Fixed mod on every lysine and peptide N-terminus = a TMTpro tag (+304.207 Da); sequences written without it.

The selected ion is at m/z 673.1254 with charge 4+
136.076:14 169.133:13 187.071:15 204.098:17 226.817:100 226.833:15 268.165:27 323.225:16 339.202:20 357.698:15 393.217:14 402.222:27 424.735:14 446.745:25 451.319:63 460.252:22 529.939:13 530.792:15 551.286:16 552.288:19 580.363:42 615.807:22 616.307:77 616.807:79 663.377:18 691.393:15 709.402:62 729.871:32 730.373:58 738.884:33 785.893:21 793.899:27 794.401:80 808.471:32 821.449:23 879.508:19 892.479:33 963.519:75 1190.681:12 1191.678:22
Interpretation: W(ox)GVSAAAPVAAAAAGPAAAVEEK
ID confidence: 0.40
Precursor neutral mass: 2688.472 Da
Fragment matches: 963.519 b7, 451.319 y1, 709.402 y3, 580.363 y2, 892.479 b6, 808.471 y4, 268.165 APV internal, 821.449 b5, 339.202 AAPV internal, 879.508 y5, 663.377 b3, 691.393 y3-H2O

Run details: Cleaved with trypsin. Spectrometer: Orbitrap Fusion Lumos.